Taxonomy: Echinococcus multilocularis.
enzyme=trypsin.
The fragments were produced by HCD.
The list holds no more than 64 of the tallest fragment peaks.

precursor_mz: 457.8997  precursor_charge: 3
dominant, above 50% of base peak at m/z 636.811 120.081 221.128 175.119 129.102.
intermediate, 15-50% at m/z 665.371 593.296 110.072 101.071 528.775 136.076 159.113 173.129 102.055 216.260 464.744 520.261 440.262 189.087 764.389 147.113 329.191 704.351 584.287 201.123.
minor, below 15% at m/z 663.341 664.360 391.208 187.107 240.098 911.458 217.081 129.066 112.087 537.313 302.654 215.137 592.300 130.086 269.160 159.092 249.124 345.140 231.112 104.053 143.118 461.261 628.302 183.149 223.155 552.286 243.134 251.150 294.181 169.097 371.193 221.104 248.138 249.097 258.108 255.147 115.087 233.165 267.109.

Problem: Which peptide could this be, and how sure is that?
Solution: VSEQFTAMFRR 99%

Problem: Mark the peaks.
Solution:
- imm. Q, 101.07
- imm. E, 102.06
- imm. M, 104.05
- imm. R-17, 112.09
- imm. F, 120.08
- a2, 159.11
- b2-18, 169.10
- y1, 175.12
- b2, 187.11
- SE-28 internal, 189.09
- SE internal, 217.08
- FT-28 internal, 221.13
- FT-18 internal, 231.11
- EQ-18 internal, 240.10
- FT internal, 249.12
- EQ internal, 258.11
- SEQ internal, 345.14
- y6^2, 391.21
- y3-17, 461.26
- y7^2, 464.74
- y8-17^2, 520.26
- y8^2, 528.78
- y9-18^2, 584.29
- y4-17, 592.30
- y9^2, 593.30
- y10-17^2, 628.30
- y10^2, 636.81
- y5-17, 663.34
- y6-17, 764.39
- y7-17, 911.46

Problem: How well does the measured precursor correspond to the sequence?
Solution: Error +0.6 ppm vs. calculated m/z 457.8994.

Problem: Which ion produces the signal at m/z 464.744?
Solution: The ion observed at m/z 464.744 is y7^2. It represents the last 7 residues (FTAMFRR), charge 2+.